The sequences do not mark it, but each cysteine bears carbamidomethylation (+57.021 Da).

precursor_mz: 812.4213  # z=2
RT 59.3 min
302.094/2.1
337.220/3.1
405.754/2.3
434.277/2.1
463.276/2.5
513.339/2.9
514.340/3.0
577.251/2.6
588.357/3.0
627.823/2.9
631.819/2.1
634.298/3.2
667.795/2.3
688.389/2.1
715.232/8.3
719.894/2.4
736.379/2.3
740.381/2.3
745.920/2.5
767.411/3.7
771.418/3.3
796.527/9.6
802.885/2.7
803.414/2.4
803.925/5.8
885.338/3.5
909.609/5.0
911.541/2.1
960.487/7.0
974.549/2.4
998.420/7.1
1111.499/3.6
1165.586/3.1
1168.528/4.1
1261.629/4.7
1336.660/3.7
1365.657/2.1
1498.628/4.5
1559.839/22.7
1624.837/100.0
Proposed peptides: {"GEM(+15.99)DEHLGILGPVIK": 0.99}
Chemical formula: C71H118N18O23S | Calculated mass: 1622.8338 Da | Precursor mass error: -3.5 ppm | Matched intensity: 19% | Bond coverage: 7 of 14 | Order not fixed by the main ion series: G1-D4, E5-H6, P12-K15
Ions assigned: 513.339 [y5]; 588.357 [y11 2+]; 715.232 [b6]; 796.527 [y8]; 803.414 [precursor-H2O 2+]; 885.338 [b8]; 909.609 [y9]; 998.420 [b9]; 1111.499 [b10]; 1168.528 [b11]

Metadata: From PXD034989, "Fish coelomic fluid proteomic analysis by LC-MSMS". The digest was prepared with trypsin. Acquisition instrument: timsTOF Pro.